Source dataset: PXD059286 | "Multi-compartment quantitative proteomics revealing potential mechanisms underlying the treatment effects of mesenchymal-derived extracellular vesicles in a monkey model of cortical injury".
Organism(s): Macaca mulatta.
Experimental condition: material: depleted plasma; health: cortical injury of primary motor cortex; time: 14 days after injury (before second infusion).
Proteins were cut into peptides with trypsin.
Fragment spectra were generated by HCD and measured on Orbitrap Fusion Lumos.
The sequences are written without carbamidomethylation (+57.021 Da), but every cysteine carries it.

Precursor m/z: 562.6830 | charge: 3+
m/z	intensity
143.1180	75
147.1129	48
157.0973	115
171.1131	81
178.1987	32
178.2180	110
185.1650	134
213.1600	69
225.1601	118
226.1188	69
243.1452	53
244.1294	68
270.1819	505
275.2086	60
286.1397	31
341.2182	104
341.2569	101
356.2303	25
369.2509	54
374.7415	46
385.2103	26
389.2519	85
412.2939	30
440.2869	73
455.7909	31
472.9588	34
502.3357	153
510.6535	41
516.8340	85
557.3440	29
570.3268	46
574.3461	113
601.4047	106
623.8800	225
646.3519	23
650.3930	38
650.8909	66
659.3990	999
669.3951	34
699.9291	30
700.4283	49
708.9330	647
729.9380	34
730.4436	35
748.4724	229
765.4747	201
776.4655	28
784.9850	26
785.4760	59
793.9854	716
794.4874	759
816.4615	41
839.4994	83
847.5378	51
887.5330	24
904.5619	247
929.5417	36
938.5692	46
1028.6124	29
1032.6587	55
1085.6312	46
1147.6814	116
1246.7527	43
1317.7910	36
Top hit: VGLVAVDKGVFVLNKK
Reliability: 99%
Mods: none
Explained intensity: 91%
Bonds covered: 15 of 15
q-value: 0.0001
Neutral mass: 1685.027 Da
Residues whose order the peaks leave open: none
Interpreted peaks:
143.1180	75	int GL-CO
147.1129	48	y1
157.0973	115	b2
171.1131	81	int GL
178.1987	32	n/a
178.2180	110	n/a
185.1650	134	int LV-CO
213.1600	69	int LV
225.1601	118	n/a
226.1188	69	n/a
243.1452	53	int NK
244.1294	68	int DK
270.1819	505	b3
275.2086	60	y2
286.1397	31	int AVD
341.2182	104	int GLVA
341.2569	101	a4
356.2303	25	int LNK
369.2509	54	b4
374.7415	46	y6 2+
385.2103	26	int VAVD
389.2519	85	y3
412.2939	30	a5
440.2869	73	b5
455.7909	31	n/a
472.9588	34	y13 3+
502.3357	153	y4
510.6535	41	y14 3+
516.8340	85	y9 2+
557.3440	29	n/a
570.3268	46	n/a
574.3461	113	y10 2+
601.4047	106	y5
623.8800	225	y11 2+
646.3519	23	n/a
650.3930	38	y12-H2O 2+
650.8909	66	y12-NH3 2+
659.3990	999	y12 2+
669.3951	34	n/a
699.9291	30	y13-H2O 2+
700.4283	49	y13-H2O 2+ isotope
708.9330	647	y13 2+
729.9380	34	n/a
730.4436	35	n/a
748.4724	229	y6
765.4747	201	y14 2+
776.4655	28	n/a
784.9850	26	y15-H2O 2+
785.4760	59	y15-NH3 2+
793.9854	716	y15 2+
794.4874	759	y15 2+ isotope
816.4615	41	n/a
839.4994	83	b9
847.5378	51	y7
887.5330	24	y8-NH3
904.5619	247	y8
929.5417	36	n/a
938.5692	46	b10
1028.6124	29	n/a
1032.6587	55	y9
1085.6312	46	b11
1147.6814	116	y10
1246.7527	43	y11
1317.7910	36	y12